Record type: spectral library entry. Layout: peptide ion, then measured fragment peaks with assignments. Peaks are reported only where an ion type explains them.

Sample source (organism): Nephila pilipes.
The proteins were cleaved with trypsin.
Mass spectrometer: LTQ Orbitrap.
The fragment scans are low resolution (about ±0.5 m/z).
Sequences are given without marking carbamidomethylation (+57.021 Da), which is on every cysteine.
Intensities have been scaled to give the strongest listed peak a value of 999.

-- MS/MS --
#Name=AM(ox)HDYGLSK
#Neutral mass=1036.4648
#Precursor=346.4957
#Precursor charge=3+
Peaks
136.04 107 imm Y
147.11 48 y1
236.12 297 b4 2+
284.27 120 y5 2+
317.60 449 b5 2+
328.05 209 a3
329.16 336 y3-H2O
337.18 670 b6-H2O 2+
340.62 263 prec-H2O 3+
356.12 164 b3
393.66 92 b7-H2O 2+
402.63 82 b7 2+
404.21 999 y4
410.38 162 y7 2+
446.20 60 b8 2+
471.27 317 b4
483.69 365 y8 2+
567.25 208 y5
691.32 39 b6
804.32 80 b7
Confidence in the match: 98%

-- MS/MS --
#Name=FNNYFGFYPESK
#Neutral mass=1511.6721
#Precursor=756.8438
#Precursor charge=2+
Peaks
244.98 33 b2-NH3
262.22 161 b2
359.26 21 b3-NH3
376.23 111 b3
442.29 52 y4-H2O
460.23 780 y4
511.15 95 a4
522.20 112 b4-NH3
539.21 303 b4
623.38 761 y5
669.36 104 b5-NH3
686.18 249 b5
770.34 119 y6
827.25 660 y7
828.22 68 y7 isotope
873.31 220 b7-NH3
890.40 115 b7
974.36 999 y8
975.29 40 y8 isotope
1035.59 84 b8-H2O
1053.52 169 b8
1137.52 259 y9
1233.61 31 y10-H2O
1251.45 289 y10
1252.30 21 y10 isotope
1366.56 34 b11
Confidence in the match: 99%

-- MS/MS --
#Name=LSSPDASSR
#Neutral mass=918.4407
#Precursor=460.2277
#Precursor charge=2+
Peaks
173.16 14 a2
201.13 32 b2
270.26 41 b3-H2O
316.74 29 y6 2+
349.23 29 y3
351.15 999 y7-H2O 2+
360.20 181 y7 2+
420.25 31 y4
451.08 165 prec-H2O 2+
632.40 200 y6
719.37 196 y7
Confidence in the match: 99%

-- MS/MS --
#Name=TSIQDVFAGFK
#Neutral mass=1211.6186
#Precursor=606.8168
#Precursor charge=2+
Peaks
189.06 25 b2
284.00 112 b3-H2O
294.28 78 y2
351.28 212 y3
412.11 49 b4-H2O
422.32 190 y4
430.15 71 b4
512.97 925 y9 2+
545.25 240 b5
569.38 572 y5
597.63 340 prec-H2O 2+
626.30 66 b6-H2O
644.05 322 b6
644.92 17 b6 isotope
668.43 310 y6
669.46 23 y6 isotope
783.31 699 y7
791.27 113 b7
844.25 86 b8-H2O
862.43 51 b8
893.41 151 y8-H2O
901.48 88 b9-H2O
911.46 999 y8
912.49 137 y8 isotope
919.35 40 b9
1024.40 345 y9
1066.50 161 b10
1111.65 39 y10
Confidence in the match: 99%